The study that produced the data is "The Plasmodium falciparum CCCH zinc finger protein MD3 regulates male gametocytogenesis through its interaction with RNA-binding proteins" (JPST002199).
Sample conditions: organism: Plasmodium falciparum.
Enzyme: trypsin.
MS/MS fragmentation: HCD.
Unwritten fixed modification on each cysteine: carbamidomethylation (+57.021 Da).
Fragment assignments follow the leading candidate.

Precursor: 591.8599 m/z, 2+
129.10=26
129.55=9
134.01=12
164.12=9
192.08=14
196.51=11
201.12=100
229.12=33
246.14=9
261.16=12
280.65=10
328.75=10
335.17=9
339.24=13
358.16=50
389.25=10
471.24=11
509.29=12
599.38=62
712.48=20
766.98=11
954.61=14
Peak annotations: 261.16 (y2 +NK); 389.25 (y3 +K); 599.38 (y5 +PL); 712.48 (y6 +I); 954.61 (y8 +EI); 229.12 (b2 +DI); 358.16 (b3 +E); 471.24 (b4 +I); 129.10 (y1-H2O); 201.12 (a2); 339.24 (internal-PLK)
Interpretation: DIEIIPLKNK (99%)
Modified residues: none; Molecular formula: C54H95N13O16; Mass error: +2.8 ppm; Cleavages seen: 6 of 9; Neutral mass: 1181.705 Da